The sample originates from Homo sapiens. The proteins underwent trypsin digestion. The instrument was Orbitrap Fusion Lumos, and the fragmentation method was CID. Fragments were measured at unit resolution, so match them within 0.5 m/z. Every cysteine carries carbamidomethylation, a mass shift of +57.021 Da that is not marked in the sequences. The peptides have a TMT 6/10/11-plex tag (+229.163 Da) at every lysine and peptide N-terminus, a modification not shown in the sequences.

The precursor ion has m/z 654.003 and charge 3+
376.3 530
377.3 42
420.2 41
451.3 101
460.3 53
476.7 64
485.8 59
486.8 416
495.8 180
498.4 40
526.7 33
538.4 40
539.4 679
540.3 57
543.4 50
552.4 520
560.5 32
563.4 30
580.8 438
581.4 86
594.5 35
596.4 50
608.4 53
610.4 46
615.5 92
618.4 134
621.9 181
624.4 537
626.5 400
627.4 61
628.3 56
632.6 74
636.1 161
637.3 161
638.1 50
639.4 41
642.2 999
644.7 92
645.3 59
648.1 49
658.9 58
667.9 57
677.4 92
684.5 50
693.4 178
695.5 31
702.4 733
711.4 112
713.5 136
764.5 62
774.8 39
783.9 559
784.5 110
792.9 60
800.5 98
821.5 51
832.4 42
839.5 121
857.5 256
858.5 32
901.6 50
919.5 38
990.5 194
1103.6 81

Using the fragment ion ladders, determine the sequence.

With a charge of 3+, the precursor at m/z 654.003 amounts to 1958.987 Da as a neutral molecule.

y ladder from the C-terminus, baseline water + proton = 19.018:
y1 376.3: +357.3 = K(+229.16)
y2 539.4: +163.1 = Y
y3 626.5: +87.1 = S
y4 713.5: +87.0 = S
y5 800.5: +87.0 = S
y6 857.5: +57.0 = G
Mass difference, last y ion to MH+: 1102.5 = a gap, not read here

b fragments, read from the N-terminus, starting with one proton (1.007):
b? 832.4: +831.4 = a gap, not read here
b? 919.5: +87.1 = S
b? 990.5: +71.0 = A
b? 1103.6: +113.1 = L/I

From these steps alone: <gap 831.4>SALGSSSYK. Mass does not tell L from I, so L stands for either.

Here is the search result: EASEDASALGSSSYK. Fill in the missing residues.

- [+229.1629]-EASEDA: calculated 831.381, observed 831.4
Whole peptide: calculated 1958.984 Da, measured 1958.987.

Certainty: very strong, 99%
Annotation: y1 (376.3), y2 (539.4), y3 (626.5), y4 (713.5), y5 (800.5), y6 (857.5), y7++ (485.8), b6 (832.4), b7 (919.5), b7++ (460.3), b8 (990.5), b8++ (495.8), b9 (1103.6), b9++ (552.4), b10++ (580.8), b11++ (624.4), b12++ (667.9), b13++ (711.4), y3-H2O (608.4), y4-H2O (695.5), y6-H2O (839.5), b7-H2O++ (451.3), b8-H2O++ (486.8), b9-H2O++ (543.4), b11-H2O++ (615.5), b13-H2O++ (702.4), b14-H2O++ (783.9), a4 (618.4), y1 M+1 (377.3), y2 M+1 (540.3), y3 M+1 (627.4), y6 M+1 (858.5)